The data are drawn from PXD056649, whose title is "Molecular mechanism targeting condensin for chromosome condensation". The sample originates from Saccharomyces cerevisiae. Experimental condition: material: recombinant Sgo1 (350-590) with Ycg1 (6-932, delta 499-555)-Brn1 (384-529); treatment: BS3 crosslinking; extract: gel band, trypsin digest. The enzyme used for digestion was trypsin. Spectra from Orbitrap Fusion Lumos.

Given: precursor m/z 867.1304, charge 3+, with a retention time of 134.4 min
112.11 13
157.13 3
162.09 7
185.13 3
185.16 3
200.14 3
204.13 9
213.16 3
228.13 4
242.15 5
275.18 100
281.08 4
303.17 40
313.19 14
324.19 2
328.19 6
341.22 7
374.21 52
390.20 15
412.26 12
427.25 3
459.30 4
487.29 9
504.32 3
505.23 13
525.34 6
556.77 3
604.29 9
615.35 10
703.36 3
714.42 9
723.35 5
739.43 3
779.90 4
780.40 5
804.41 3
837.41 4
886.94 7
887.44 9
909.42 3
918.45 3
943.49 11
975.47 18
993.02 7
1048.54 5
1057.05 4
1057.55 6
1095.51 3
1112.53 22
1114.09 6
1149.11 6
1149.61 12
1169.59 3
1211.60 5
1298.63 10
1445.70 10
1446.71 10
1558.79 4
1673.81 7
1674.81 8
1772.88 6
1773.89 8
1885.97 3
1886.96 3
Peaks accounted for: int IA-CO (157.13), a1 (162.09), int IA (185.13), int VI-CO (185.16), int QV-CO (200.14), y2 (204.13), int VI (213.16), int QV (228.13), int LQ (242.15), a2 (275.18), b2 (303.17), int ALQ (313.19), int IVD (328.19), int LQV (341.22), b3 (374.21), y4 (390.20), int ALQV (412.26), int VIVD (427.25), a4 (459.30), b4 (487.29), y5 (505.23), y11++ (556.77), y6 (604.29), b5 (615.35), y7 (703.36), b6 (714.42), y15++ (779.90), y15++ 13C (780.40), y8 (804.41), y16++ (837.41), y17++ (886.94), y17++ 13C (887.44), y9 (918.45), y18++ (943.49), y10 (975.47), y19++ (993.02), y20-NH3++ (1048.54), y20++ (1057.05), y20++ 13C (1057.55), y11-NH3 (1095.51), y11 (1112.53), y22++ (1149.11), y22++ 13C (1149.61), y12 (1211.60), y13 (1298.63), y14 (1445.70), y14 13C (1446.71), y15 (1558.79), y16 (1673.81), y16 13C (1674.81), y17 (1772.88), y17 13C (1773.89), y18 (1885.97), y18 13C (1886.96)
Shortlist: {"(+26.02)-YIALQVIVDIFSVHGNTVVDGEGK": "85%"}
Modified residues: an acetaldehyde adduct on the N-terminus | Mass error: +0.0 ppm | Bonds covered: 20 of 23 | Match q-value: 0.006 | Protein: Condensin complex subunit 3 (YCG1, Q06680) | Position in protein: 657-680 | Organism: Saccharomyces cerevisiae | Order not fixed by the main ion series: Y1-I2, G21-E22, G23-K24